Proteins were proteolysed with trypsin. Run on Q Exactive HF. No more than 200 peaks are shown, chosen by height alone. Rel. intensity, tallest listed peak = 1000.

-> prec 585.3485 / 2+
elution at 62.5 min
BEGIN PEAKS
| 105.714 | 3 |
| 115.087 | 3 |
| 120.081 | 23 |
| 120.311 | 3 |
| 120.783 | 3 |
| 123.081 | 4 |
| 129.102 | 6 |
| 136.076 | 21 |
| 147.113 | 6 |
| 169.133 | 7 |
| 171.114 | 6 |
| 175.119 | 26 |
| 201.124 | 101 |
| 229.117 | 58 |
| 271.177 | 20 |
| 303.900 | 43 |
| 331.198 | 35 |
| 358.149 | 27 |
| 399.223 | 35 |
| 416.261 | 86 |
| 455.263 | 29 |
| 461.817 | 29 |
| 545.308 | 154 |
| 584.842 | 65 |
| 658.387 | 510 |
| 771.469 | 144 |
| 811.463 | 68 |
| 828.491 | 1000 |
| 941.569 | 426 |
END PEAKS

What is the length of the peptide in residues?
Residue count: 11.

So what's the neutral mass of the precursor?
Result 1168.682 Da; calc: (m/z − 1.00728) × 2.

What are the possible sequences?
DIIGILEGAIR - confident, 99%

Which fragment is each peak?
828.491 y8, 658.387 y6, 941.569 y9, 545.308 y5, 771.469 y7, 201.124 a2, 416.261 y4, 811.463 b8, 229.117 b2, 399.223 b4, 175.119 y1, 271.177 y2-NH3, 171.114 int. IG

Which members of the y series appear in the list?
y1, y4, y5, y6, y7, y8 and y9.

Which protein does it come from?
Uncharacterized protein (PPAR00522_LOCUS17685, A0A7S0VJG3, Polytomella parva), residues 267 to 277.

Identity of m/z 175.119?
Peak at m/z 175.119, assigned y1: the last residue (R), charge 1+.

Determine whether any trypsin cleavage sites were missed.
No, none.